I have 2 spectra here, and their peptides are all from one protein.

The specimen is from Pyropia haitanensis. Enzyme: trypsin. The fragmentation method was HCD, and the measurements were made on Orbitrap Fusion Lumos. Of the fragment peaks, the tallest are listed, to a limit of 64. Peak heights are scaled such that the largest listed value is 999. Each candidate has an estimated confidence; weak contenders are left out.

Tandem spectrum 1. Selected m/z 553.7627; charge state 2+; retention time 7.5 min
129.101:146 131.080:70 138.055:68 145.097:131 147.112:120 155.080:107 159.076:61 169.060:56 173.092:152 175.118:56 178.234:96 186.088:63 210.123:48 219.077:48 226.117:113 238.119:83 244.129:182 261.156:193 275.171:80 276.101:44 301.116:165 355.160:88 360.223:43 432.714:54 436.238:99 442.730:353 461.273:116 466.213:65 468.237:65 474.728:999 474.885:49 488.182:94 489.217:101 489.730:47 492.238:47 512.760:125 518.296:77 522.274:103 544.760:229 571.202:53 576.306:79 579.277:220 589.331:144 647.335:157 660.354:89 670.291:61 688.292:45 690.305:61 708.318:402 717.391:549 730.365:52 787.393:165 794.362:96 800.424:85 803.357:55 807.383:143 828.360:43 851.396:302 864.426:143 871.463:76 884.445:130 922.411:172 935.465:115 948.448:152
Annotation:
147.11	y1
261.16	y2
360.22	y3
461.27	y4
576.31	y5
647.34	y6
794.36	y7
851.40	y8
948.45	y9
474.73	y9(2+)
159.08	b2
129.10	y1-H2O
244.13	y2-NH3
787.39	y8-CH4SO
884.45	y9-CH4SO
442.73	y9-CH4SO(2+)
466.21	y9-NH3(2+)
238.12	b3-H2O
828.36	b9-H2O
131.08	a2
544.76	precursor-H2O(2+)
276.10	int(GM[+15.9949]A)
488.18	int(PGM[+15.9949]AD)
Match: GTPGM[+15.9949]ADTVNK (confident)

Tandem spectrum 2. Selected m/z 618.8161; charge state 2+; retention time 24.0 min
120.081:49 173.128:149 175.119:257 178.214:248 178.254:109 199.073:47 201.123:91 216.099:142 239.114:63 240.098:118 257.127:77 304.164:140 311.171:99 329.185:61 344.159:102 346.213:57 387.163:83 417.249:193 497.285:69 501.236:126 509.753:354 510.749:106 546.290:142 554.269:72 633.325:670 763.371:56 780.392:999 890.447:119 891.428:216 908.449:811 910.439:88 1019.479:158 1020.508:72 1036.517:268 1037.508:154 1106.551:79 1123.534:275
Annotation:
175.12	y1
304.16	y2
417.25	y3
546.29	y4
633.33	y5
780.39	y6
908.45	y7
1036.52	y8
1123.53	y9
201.12	b2
329.19	b3
763.37	y6-NH3
890.45	y7-H2O
891.43	y7-NH3
1019.48	y8-NH3
509.75	y8-H2O(2+)
311.17	b3-H2O
173.13	a2
216.10	int(SQ)
257.13	int(QQ)
344.16	int(SQQ)
120.08	F immonium
Match: LSQQFSEIER (confident)

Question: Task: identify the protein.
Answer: Uncharacterized protein (I4F81_003352, A0ACC3BRX8, Pyropia yezoensis).

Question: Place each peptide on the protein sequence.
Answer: GTPGMADTVNK (170-180), LSQQFSEIER (235-244).

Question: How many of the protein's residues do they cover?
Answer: 21 of 250 residues, which is 8%.